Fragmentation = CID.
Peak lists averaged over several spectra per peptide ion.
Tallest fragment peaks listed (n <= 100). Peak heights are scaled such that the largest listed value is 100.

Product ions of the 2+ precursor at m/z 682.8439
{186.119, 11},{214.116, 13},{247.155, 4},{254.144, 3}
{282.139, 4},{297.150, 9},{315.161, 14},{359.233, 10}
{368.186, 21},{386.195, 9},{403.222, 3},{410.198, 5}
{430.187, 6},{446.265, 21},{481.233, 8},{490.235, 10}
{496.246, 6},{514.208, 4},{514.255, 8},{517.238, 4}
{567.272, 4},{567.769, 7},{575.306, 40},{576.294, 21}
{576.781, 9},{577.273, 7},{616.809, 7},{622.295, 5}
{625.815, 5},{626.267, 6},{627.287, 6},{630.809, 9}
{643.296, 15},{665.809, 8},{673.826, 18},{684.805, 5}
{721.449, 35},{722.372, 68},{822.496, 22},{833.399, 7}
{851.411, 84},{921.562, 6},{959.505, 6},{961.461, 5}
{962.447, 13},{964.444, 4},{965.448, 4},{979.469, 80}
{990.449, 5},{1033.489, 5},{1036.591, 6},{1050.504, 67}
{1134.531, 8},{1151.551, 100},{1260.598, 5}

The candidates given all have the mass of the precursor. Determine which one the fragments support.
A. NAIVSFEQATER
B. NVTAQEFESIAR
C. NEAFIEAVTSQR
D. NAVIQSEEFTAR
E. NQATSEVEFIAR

Select B (NVTAQEFESIAR). Ion types: b and y; matched: 1 for A, 15 for B, 1 for C, 1 for D and 2 for E.

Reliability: confident, 99%
Fragment assignments:
186.119: a2
214.116: b2
297.150: b3-H2O
315.161: b3
359.233: y3
368.186: b4-H2O
386.195: b4
430.187: internal TAQE
446.265: y4
481.233: y8-H2O(2+)
490.235: y8(2+)
496.246: b5-H2O
514.255: b5
517.238: y9-NH3(2+)
567.272: y10-H2O(2+)
567.769: y10-NH3(2+)
575.306: y5
616.809: y11-H2O(2+)
625.815: y11(2+)
626.267: b6-NH3
643.296: b6
673.826: p-H2O(2+)
722.372: y6
833.399: y7-H2O
851.411: y7
961.461: y8-H2O
962.447: y8-NH3
979.469: y8
1033.489: y9-NH3
1050.504: y9
1134.531: y10-NH3
1151.551: y10